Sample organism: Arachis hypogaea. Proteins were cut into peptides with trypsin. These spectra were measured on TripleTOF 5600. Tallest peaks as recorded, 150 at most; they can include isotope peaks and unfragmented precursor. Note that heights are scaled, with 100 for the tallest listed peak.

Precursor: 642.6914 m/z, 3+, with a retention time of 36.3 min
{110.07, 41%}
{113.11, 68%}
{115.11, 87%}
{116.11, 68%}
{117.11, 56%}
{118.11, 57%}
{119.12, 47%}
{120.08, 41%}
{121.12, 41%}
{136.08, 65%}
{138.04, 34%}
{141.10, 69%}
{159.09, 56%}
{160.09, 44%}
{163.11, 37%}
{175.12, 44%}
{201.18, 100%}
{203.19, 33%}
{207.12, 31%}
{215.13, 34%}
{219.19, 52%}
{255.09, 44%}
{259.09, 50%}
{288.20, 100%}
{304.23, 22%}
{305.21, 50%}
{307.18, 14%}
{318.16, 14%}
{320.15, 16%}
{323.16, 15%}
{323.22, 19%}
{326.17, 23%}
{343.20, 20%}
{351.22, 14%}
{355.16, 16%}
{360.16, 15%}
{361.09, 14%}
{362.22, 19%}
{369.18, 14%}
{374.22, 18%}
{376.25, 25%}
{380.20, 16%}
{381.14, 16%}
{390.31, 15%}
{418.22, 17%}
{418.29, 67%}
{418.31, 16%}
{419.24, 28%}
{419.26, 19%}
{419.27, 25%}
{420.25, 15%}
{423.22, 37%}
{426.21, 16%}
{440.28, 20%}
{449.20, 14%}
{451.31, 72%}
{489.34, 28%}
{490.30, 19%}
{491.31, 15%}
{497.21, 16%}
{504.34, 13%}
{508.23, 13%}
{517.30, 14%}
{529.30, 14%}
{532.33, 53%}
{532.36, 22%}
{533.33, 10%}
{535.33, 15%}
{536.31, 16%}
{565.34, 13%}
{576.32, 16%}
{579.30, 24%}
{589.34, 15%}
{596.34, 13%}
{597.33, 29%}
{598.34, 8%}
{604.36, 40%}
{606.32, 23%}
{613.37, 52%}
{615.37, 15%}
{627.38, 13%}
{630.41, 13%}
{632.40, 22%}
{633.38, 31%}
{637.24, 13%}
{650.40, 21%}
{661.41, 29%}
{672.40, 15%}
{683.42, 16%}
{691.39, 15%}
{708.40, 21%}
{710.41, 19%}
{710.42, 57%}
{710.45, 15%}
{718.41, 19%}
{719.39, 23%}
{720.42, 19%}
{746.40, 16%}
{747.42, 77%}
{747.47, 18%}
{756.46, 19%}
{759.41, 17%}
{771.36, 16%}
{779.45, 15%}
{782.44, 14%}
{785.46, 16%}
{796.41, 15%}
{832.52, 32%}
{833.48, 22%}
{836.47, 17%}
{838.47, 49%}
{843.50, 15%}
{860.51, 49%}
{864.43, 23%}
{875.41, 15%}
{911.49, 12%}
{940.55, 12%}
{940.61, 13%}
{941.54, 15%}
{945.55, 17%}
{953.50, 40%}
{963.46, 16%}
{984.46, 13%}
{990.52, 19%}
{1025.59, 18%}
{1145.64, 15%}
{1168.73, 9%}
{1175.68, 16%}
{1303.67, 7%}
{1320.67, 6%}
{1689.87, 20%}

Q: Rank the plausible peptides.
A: [iTRAQ8plex]-LNTNLIDGAPPLDIR
Confidence in the match: firm, 99%

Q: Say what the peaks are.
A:
mz,ion
113.11,reporter
115.11,reporter
116.11,reporter
117.11,reporter
118.11,reporter
119.12,reporter
288.20,y2
305.21,whole tag
326.17,int(PLD)
418.29,b1
423.22,int(PPLD)
504.34,a2
532.33,b2
533.33,b2 M+1
536.31,int(PPLDI)
596.34,y5-NH3
613.37,y5
615.37,b3-H2O
633.38,b3
710.42,y6
746.40,y14-NH3^2
747.42,b4
832.52,a5
838.47,y8
843.50,b5-NH3
860.51,b5
953.50,y9
1145.64,b8

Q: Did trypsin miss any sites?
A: It has none.

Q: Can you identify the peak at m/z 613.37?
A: What appears at m/z 613.37 is y5, namely the last 5 residues (PLDIR), charge 1+.

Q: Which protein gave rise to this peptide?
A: Uncharacterized protein (Ahy_B10g100315, A0A444WWA2), residues 487 to 501 (other genes whose proteins hold it: 1).

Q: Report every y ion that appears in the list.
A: y2, y5, y6, y8 and y9.